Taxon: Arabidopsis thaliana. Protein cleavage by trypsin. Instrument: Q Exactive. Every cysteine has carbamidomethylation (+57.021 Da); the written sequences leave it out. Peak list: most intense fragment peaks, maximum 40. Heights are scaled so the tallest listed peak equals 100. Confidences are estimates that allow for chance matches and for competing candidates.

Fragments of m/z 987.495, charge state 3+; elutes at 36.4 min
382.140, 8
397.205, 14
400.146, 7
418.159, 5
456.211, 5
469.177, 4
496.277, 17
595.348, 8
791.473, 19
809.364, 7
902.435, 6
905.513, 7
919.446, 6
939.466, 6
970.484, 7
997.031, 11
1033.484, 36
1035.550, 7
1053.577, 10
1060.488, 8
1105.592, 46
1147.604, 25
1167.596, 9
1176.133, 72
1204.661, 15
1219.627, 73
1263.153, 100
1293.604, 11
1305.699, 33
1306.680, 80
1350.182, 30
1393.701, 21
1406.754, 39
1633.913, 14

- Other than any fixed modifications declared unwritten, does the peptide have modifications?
  Nope.

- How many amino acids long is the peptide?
  The peptide has 29 residues.

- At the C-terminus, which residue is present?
  Residue: lysine (K).

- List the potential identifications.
  SSSSSSSGSTLEETVKTTVAENPVVVYSK (prob. 0.99)

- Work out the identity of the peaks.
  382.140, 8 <unknown>
397.205, 14 <y3>
400.146, 7 <unknown>
418.159, 5 <b5-H2O>
456.211, 5 <unknown>
469.177, 4 <unknown>
496.277, 17 <y4>
595.348, 8 <y5>
791.473, 19 <y7>
809.364, 7 <unknown>
902.435, 6 <unknown>
905.513, 7 <y8>
919.446, 6 <b19-H2O++>
939.466, 6 <unknown>
970.484, 7 <unknown>
997.031, 11 <y18++>
1033.484, 36 <unknown>
1035.550, 7 <unknown>
1053.577, 10 <y19++>
1060.488, 8 <unknown>
1105.592, 46 <y10>
1147.604, 25 <y21++>
1167.596, 9 <y22-NH3++>
1176.133, 72 <y22++>
1204.661, 15 <y11>
1219.627, 73 <y23++>
1263.153, 100 <y24++>
1293.604, 11 <unknown>
1305.699, 33 <y12>
1306.680, 80 <y25++>
1350.182, 30 <y26++>
1393.701, 21 <y27++>
1406.754, 39 <y13>
1633.913, 14 <y15>

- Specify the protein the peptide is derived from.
  Monothiol glutaredoxin-S12, chloroplastic (GRXS12, Q8LBS4), residues 64 to 92 (not unique: other genes encoding it, 1).

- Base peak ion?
  m/z 1263.153 is assigned as y24++, that is, the last 24 residues (SSGSTLEETVKTTVAENPVVVYSK), charge 2+.